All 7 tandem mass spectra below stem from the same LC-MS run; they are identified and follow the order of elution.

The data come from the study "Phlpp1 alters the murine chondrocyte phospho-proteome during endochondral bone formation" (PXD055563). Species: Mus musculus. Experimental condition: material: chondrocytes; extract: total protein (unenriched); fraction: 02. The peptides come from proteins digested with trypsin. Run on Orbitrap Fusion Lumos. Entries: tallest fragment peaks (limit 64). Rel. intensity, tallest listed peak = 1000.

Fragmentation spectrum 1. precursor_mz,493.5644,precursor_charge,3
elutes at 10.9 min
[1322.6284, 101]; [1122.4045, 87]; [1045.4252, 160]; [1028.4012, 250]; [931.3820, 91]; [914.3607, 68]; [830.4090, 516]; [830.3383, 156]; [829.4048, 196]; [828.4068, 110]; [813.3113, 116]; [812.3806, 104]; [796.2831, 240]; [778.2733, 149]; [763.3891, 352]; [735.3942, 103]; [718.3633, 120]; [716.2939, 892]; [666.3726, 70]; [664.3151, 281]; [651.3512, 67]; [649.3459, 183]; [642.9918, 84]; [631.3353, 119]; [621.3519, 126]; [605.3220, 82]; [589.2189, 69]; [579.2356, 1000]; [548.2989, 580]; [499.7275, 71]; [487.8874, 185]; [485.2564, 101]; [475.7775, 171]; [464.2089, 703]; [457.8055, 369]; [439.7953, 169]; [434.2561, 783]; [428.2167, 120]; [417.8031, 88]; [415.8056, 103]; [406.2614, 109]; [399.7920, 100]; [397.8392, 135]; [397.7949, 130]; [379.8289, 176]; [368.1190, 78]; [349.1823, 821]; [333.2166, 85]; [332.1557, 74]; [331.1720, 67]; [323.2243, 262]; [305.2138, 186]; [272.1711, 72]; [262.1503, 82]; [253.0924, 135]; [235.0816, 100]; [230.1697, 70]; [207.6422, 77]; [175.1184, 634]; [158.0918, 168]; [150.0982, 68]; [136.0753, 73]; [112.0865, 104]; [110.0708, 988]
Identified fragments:
- 110.0708: immonium H
- 112.0865: immonium R-NH3
- 158.0918: y1-NH3+
- 175.1184: y1+
- 253.0924: internal HD
- 262.1503: y2+
- 305.2138: intact tag
- 331.1720: y3-H2O+
- 332.1557: y3-NH3+
- 349.1823: y3+
- 368.1190: internal HDD
- 406.2614: a1+
- 434.2561: b1+
- 464.2089: y4+
- 487.8874: precursor-NH3+++
- 499.7275: b6-NH3++
- 548.2989: b2+
- 579.2356: y5+
- 621.3519: a3+
- 631.3353: b3-H2O+
- 649.3459: b3+
- 716.2939: y6+
- 735.3942: a4+
- 763.3891: b4+
- 813.3113: y7-NH3+
- 830.3383: y7+
- 914.3607: y8-NH3+
- 931.3820: y8+
- 1028.4012: y9-NH3+
- 1045.4252: y9+
Shortlist:
1) (+304.21)-ENTNHDDSSR (confidence 99%)

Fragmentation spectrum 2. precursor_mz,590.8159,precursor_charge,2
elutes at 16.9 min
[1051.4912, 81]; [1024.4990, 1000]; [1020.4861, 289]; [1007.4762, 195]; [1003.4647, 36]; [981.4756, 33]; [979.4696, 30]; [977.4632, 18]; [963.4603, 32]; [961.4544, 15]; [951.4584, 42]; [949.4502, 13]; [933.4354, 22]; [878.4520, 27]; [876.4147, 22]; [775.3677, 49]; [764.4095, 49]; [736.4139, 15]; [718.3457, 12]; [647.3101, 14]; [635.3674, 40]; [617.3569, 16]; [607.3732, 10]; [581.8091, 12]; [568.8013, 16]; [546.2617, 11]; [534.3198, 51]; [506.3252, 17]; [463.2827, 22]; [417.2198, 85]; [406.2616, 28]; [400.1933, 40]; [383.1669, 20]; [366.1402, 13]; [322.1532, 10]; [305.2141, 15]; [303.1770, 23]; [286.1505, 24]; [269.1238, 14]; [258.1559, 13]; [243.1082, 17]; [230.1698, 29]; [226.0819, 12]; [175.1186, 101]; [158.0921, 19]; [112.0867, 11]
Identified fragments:
- 112.0867: immonium R-NH3
- 158.0921: y1-NH3+
- 175.1186: y1+
- 286.1505: y2-NH3+
- 303.1770: y2+
- 305.2141: intact tag
- 400.1933: y3-NH3+
- 406.2616: b1+
- 417.2198: y3+
- 463.2827: b2+
- 506.3252: a3+
- 534.3198: b3+
- 546.2617: y4+
- 581.8091: precursor-H2O++
- 607.3732: a4+
- 617.3569: b4-H2O+
- 635.3674: b4+
- 647.3101: y5+
- 718.3457: y6+
- 736.4139: a5+
- 764.4095: b5+
- 775.3677: y7+
- 878.4520: b6+
Shortlist:
1) (+304.21)-TGATENQR (confidence 99%)

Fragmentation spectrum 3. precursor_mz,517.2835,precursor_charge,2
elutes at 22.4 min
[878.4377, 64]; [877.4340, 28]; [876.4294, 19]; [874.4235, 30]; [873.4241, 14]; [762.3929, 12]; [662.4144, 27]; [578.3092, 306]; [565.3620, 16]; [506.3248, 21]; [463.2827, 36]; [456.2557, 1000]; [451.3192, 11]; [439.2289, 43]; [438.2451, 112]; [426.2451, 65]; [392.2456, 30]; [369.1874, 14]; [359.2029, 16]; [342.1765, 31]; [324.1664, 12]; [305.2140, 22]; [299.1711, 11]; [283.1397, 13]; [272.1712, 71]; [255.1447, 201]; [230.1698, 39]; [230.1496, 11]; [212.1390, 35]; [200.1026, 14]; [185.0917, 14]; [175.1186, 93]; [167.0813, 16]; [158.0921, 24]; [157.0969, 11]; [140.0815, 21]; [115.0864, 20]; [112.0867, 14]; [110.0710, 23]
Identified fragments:
- 112.0867: immonium R-NH3
- 157.0969: internal PS-CO
- 158.0921: y1-NH3+
- 167.0813: internal PS-H2O
- 175.1186: y1+
- 185.0917: internal PS
- 255.1447: y2-NH3+
- 272.1712: y2+
- 305.2140: intact tag
- 342.1765: y3-NH3+
- 359.2029: y3+
- 392.2456: b1+
- 438.2451: y4-H2O+
- 439.2289: y4-NH3+
- 456.2557: y4+
- 463.2827: b2+
- 578.3092: b3+
- 762.3929: b5+
Shortlist:
1) (+304.21)-SADPSPR (confidence 99%)

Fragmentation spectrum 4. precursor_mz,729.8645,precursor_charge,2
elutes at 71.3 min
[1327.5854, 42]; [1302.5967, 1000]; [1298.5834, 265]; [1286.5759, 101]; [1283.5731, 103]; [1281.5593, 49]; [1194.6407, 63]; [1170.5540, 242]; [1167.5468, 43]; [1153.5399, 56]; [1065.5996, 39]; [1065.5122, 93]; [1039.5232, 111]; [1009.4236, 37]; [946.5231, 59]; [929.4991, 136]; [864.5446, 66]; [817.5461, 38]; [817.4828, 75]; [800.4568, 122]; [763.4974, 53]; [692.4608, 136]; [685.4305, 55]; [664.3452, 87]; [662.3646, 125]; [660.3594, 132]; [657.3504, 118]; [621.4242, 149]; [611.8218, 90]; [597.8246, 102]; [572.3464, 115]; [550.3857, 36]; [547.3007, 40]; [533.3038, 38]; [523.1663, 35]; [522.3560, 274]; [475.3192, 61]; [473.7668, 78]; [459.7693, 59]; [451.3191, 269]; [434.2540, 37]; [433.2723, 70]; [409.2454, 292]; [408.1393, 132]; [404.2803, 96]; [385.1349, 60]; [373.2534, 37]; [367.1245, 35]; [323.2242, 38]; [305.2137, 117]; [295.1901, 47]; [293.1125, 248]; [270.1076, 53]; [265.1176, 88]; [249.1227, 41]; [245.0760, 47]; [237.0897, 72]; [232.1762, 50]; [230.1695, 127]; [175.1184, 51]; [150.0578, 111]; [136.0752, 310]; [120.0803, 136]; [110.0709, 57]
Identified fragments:
- 120.0803: immonium F
- 150.0578: y1+
- 237.0897: y2+
- 305.2137: intact tag
- 409.2454: b4++
- 433.2723: b1+
- 473.7668: b5++
- 547.3007: b6++
- 572.3464: b2-NH3+
- 611.8218: b7++
- 685.4305: b3-NH3+
- 800.4568: b4-NH3+
- 817.4828: b4+
- 929.4991: b5-NH3+
- 946.5231: b5+
- 1009.4236: y8-NH3+
Shortlist:
1) (+304.21)-QRIDEFESM (confidence 98%)

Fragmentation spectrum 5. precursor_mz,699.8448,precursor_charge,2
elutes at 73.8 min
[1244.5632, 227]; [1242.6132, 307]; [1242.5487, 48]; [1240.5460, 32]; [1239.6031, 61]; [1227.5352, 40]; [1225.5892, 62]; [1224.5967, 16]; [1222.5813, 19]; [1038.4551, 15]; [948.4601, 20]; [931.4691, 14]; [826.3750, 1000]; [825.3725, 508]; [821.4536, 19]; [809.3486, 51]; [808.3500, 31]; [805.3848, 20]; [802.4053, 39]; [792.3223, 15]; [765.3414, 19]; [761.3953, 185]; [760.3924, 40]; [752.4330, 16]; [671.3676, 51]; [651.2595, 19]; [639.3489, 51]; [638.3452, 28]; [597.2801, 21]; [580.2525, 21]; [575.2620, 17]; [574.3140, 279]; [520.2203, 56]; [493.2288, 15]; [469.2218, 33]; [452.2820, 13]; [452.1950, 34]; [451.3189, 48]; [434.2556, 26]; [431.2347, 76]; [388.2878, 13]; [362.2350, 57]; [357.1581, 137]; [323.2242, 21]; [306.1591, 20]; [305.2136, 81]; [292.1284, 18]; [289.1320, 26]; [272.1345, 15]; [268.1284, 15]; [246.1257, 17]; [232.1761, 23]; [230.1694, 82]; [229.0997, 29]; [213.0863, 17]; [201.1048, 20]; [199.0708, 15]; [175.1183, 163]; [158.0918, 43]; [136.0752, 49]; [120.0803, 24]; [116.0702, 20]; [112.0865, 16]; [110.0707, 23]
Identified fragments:
- 112.0865: immonium R-NH3
- 136.0752: immonium Y
- 158.0918: y1-NH3+
- 175.1183: y1+
- 289.1320: y2-NH3+
- 305.2136: intact tag
- 306.1591: y2+
- 357.1581: internal PMQ
- 362.2350: b1+
- 452.1950: y3-NH3+
- 469.2218: y3+
- 520.2203: internal PMQY
- 574.3140: b3+
- 580.2525: y4-NH3+
- 597.2801: y4+
- 651.2595: internal PMQYM
- 671.3676: b4+
- 802.4053: b5+
- 808.3500: y6-NH3+
- 825.3725: y6+
Shortlist:
1) (+304.21)-GPDPMQYMR (confidence 99%)

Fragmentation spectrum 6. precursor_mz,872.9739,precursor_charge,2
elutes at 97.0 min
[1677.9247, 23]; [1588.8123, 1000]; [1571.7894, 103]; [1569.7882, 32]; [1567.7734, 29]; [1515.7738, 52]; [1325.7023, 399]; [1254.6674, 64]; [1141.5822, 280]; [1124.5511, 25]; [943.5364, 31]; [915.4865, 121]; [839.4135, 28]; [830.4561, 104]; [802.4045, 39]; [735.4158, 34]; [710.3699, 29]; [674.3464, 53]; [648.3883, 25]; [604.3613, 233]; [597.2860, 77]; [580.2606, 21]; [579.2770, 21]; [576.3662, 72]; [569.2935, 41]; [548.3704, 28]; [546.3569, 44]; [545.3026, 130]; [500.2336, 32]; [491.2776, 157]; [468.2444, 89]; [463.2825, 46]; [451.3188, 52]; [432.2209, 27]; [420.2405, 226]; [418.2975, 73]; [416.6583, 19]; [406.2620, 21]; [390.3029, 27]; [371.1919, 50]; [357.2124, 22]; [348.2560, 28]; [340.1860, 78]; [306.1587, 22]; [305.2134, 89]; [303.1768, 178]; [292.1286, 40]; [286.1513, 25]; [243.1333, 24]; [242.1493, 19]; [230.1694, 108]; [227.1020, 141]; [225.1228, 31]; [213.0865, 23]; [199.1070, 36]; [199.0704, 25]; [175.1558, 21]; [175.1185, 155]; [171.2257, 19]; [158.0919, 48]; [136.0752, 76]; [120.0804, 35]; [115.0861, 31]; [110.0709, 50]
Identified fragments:
- 158.0919: y1-NH3+
- 175.1185: y1+
- 199.1070: internal PE-CO
- 225.1228: internal EL-H2O
- 227.1020: internal PE
- 242.1493: internal LQ
- 243.1333: internal EL
- 286.1513: y3-NH3+
- 303.1768: y3+
- 305.2134: intact tag
- 340.1860: internal LPE
- 371.1919: internal ELQ
- 420.2405: b1+
- 432.2209: y4+
- 463.2825: a2+
- 468.2444: internal PELQ
- 491.2776: b2+
- 500.2336: internal ELQE
- 545.3026: y5+
- 576.3662: a3+
- 597.2860: internal PELQE
- 604.3613: b3+
- 674.3464: y6+
- 710.3699: internal PELQEL
- 802.4045: y7+
- 830.4561: b5+
- 915.4865: y8+
- 943.5364: b6+
- 1124.5511: y10-NH3+
- 1141.5822: y10+
- 1254.6674: y11+
- 1325.7023: y12+
Shortlist:
1) (+304.21)-DALPELQELEAGR (confidence 99%)

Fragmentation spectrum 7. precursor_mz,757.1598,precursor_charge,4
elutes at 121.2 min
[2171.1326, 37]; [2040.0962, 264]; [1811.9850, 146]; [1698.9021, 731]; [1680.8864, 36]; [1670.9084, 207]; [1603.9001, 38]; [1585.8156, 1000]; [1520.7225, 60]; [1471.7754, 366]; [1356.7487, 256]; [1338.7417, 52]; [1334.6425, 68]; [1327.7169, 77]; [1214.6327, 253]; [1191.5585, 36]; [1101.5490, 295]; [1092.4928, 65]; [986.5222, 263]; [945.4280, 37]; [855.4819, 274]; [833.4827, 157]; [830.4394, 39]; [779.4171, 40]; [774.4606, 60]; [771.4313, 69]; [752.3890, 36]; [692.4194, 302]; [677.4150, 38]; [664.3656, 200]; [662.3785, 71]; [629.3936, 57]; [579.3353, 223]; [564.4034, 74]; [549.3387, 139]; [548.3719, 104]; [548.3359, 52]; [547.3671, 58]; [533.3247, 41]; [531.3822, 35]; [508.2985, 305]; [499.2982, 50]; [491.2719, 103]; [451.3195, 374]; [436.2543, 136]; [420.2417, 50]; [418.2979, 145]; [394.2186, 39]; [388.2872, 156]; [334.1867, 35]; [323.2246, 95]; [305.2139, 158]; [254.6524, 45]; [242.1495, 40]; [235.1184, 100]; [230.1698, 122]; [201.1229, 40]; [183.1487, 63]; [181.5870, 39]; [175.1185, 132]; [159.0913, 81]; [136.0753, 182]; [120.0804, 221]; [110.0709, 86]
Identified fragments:
- 110.0709: immonium H
- 136.0753: immonium Y
- 175.1185: y1+
- 235.1184: internal PH
- 254.6524: y4++
- 305.2139: intact tag
- 334.1867: internal PHV
- 394.2186: y3-NH3+
- 436.2543: b1+
- 491.2719: y4-NH3+
- 508.2985: y4+
- 548.3359: internal K(+304.21)D
- 549.3387: b2+
- 579.3353: y5+
- 662.3785: internal K(+304.21)DN
- 664.3656: b3+
- 692.4194: y6+
- 855.4819: y7+
- 986.5222: y8+
- 1101.5490: y9+
- 1214.6327: y10+
- 1327.7169: y11+
- 1338.7417: b6-H2O+
- 1356.7487: b6+
- 1471.7754: b7+
- 1585.8156: b8+
- 1670.9084: a9+
- 1680.8864: b9-H2O+
- 1698.9021: b9+
- 1811.9850: b10+
- 2040.0962: b12+
- 2171.1326: b13+
Shortlist:
1) (+304.21)-MLDEMK(+304.21)DNLLLDMYLAPHVR (confidence 99%)